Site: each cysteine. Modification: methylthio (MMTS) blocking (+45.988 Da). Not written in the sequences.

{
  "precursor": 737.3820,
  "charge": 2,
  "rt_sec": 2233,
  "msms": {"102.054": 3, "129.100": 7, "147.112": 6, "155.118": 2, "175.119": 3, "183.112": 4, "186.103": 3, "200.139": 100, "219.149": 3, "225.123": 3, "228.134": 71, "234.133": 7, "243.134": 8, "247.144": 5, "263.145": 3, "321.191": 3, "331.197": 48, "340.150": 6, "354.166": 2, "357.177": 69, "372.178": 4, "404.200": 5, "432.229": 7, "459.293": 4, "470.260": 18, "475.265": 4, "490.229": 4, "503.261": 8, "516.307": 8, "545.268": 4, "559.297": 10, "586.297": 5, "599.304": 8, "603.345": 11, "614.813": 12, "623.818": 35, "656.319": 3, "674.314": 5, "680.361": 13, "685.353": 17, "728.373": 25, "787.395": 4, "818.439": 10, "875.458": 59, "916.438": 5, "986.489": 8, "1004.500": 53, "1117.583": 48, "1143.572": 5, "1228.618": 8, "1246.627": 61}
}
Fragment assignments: 147.112 = y1 +K; 331.197 = y3 +PS; 459.293 = y4 +K; 603.345 = y6 +SG; 818.439 = y8 +SQ; 875.458 = y9 +G; 1004.500 = y10 +Q(+0.98); 1117.583 = y11 +L; 559.297 = y11++; 1246.627 = y12 +E; 623.818 = y12++; 680.361 = y13++ +I; 228.134 = b2 +NI; 357.177 = b3 +E; 470.260 = b4 +L; 599.304 = b5 +Q(+0.98); 656.319 = b6 +G; 1143.572 = b11; 986.489 = y10-H2O; 1228.618 = y12-H2O; 614.813 = y12-H2O++; 340.150 = b3-NH3; 200.139 = a2; 728.373 = prec-H2O++; 225.123 = internal IE-H2O; 243.134 = internal IE; 354.166 = internal ELQ(+0.98)-H2O; 372.178 = internal ELQ(+0.98); 102.054 = imm E
Proposed peptide: NIELQ(+0.98)GSQSGKPSK (confidence 0.99)
Molecular formula: C61H104N18O24
Calculated mass: 1472.7471 Da
Precursor mass error: +1.6 ppm
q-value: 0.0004
Order taken from the database: S7-Q8, S9-G10, P12-S13

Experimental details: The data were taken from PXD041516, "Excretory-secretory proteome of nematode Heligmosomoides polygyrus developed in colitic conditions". The sample under study is from Heligmosomoides polygyrus bakeri. The sample: material: excretory-secretory products; time: L4 stage (6 days post infection). The protease here was trypsin. Recorded on LTQ Orbitrap Elite.